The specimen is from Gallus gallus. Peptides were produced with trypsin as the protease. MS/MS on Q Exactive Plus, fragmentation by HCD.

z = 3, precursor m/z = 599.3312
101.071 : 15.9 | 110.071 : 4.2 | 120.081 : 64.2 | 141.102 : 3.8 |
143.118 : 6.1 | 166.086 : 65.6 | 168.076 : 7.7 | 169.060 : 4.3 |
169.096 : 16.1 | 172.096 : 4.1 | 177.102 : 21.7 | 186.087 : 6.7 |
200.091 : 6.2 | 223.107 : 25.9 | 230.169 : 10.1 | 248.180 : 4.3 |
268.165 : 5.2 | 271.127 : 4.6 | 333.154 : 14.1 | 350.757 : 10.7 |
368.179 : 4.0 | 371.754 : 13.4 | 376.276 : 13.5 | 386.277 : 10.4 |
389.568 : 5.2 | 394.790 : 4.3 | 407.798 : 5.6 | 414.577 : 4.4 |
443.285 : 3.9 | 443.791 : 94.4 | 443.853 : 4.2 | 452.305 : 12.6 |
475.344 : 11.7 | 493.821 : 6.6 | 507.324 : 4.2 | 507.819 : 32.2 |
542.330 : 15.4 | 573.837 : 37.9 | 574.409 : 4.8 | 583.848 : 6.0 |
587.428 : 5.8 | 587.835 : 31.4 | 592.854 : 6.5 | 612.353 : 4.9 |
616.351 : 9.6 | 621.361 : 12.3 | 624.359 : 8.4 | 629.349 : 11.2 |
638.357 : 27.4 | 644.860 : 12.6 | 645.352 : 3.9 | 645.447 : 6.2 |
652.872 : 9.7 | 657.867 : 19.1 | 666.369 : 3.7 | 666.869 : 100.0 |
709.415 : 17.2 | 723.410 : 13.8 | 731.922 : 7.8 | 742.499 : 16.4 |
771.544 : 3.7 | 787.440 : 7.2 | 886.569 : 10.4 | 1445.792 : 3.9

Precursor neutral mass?
A neutral mass of 1794.972 Da follows from (m/z − 1.00728) × 3.

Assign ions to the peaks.
166.086 y1 +F, 223.107 y2 +G, 587.428 b1 +[+229.1629]-K[+229.1629], 350.757 b2++ +L, 771.544 b3 +A, 386.277 b3++, 886.569 b4 +D, 443.791 b4++, 507.819 b5++ +Q, 587.835 b6++ +C[+57.0215], 638.357 b7++ +T, 666.869 b8++ +G, 723.410 b9++ +L, 787.440 b10++ +Q, 333.154 y3-H2O, 629.349 b7-H2O++, 657.867 b8-H2O++, 186.087 internal QG, 101.071 imm(Q), 120.081 imm(F), 230.169 tag ion

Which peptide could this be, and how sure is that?
* [+229.1629]-K[+229.1629]LADQC[+57.0215]TGLQGF (99%)

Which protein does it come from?
Tubulin alpha-1A chain (TUBA1A, P02552), residues 124 to 135; the same sequence is also encoded elsewhere (other genes: 6).